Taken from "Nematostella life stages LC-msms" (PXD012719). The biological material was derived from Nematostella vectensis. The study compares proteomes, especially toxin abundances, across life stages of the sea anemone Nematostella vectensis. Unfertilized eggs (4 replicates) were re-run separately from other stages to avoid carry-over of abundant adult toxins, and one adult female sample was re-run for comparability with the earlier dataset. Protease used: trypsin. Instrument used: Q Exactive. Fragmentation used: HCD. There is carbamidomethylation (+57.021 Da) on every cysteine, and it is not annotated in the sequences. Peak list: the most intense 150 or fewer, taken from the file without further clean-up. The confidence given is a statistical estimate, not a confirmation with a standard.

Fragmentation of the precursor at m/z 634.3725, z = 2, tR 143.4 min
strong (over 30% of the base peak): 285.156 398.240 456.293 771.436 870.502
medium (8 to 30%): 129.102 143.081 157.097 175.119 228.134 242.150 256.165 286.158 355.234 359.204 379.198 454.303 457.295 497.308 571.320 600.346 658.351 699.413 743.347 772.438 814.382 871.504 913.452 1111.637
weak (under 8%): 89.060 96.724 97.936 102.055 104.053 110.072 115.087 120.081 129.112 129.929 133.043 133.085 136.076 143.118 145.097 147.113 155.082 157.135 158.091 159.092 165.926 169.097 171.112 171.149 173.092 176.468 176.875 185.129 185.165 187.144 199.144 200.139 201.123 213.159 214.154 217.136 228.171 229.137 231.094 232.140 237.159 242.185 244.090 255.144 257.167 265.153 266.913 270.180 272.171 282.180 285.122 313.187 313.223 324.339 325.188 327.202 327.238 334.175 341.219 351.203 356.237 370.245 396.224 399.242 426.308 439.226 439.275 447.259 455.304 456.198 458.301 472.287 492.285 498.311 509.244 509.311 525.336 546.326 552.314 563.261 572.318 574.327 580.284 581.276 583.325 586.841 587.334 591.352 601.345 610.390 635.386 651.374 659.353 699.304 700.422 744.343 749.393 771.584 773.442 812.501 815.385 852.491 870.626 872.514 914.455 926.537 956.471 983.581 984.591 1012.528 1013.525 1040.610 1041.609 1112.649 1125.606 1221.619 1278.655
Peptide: (carb)-IAGLVLSDPALR (prob. 0.90)
PTMs: carbamylation on the N-terminus
Formula: C56H98N16O17
Theoretical neutral mass: 1266.7296 Da
Intensity explained: 67%
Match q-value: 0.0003
Organism: Nematostella vectensis
Fragment matches:
m/z 285.156: b(3)
m/z 456.293: y(4)
m/z 398.240: b(4)
m/z 771.436: y(7)
m/z 870.502: y(8)
m/z 228.134: b(2)
m/z 129.102: a(1)
m/z 658.351: y(6)
m/z 157.097: b(1)
m/z 497.308: b(5)
m/z 242.150: internal AGL
m/z 871.504: y(8) M+1
m/z 457.295: y(4) M+1
m/z 772.438: y(7) M+1
m/z 175.119: y(1)
m/z 286.158: b(3) M+1
m/z 571.320: y(5)
m/z 1111.637: y(11)
m/z 341.219: internal AGLV
m/z 1040.610: y(10)
m/z 659.353: y(6) M+1
m/z 399.242: b(4) M+1
m/z 185.165: internal LV-CO
m/z 370.245: a(4)
m/z 270.180: internal GLV
m/z 213.159: internal LV
m/z 1112.649: y(11) M+1
m/z 983.581: y(9)
m/z 498.311: b(5) M+1
m/z 282.180: internal PAL
m/z 1041.609: y(10) M+1
m/z 185.129: internal AL
m/z 171.112: internal GL
m/z 200.139: a(2)
m/z 984.591: y(9) M+1
m/z 143.118: internal GL-CO
m/z 773.442: y(7) M+2
m/z 610.390: b(6)
m/z 229.137: b(2) M+1
m/z 852.491: y(8)-H2O
m/z 201.123: internal LS
m/z 872.514: y(8) M+2
m/z 157.135: internal AL-CO
m/z 458.301: y(4) M+2
m/z 129.112: immonium R
m/z 158.091: y(1)-NH3
m/z 169.097: internal PA